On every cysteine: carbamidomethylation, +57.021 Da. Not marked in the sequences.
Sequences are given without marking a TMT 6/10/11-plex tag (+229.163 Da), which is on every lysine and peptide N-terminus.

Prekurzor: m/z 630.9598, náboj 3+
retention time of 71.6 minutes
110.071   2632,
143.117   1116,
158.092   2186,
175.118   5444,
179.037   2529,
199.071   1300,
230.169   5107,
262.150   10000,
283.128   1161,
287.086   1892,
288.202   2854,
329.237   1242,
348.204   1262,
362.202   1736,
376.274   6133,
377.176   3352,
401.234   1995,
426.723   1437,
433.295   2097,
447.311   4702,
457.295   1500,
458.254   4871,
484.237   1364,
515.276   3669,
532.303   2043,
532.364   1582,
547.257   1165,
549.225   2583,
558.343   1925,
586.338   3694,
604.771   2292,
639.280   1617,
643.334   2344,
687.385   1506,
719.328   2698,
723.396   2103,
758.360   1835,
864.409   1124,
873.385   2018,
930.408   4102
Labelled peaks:
175.118,y1 +R
262.150,y2 +S
377.176,y3 +D
549.225,y5 +GN(+0.98)
719.328,y7 +GL
401.234,b3 +GGG
458.254,b4 +G
515.276,b5 +G
643.334,b6 +Q
758.360,b7 +D
873.385,b8 +N(+0.98)
930.408,b9 +G
158.092,y1-NH3
230.169,intact tag
Putative IDs: {"GGGGGQDN(+0.98)GLEGLGN(+0.98)DSR": "confident"}
Theoretical neutral mass: 1889.8554 Da; Precursor error: +1.1 ppm; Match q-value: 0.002; Protein's organism: Homo sapiens; Observed mass: 1889.858 Da

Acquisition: Sample organism: Homo sapiens. Proteins were subjected to digestion with trypsin. Measurements were performed with Q Exactive as the instrument.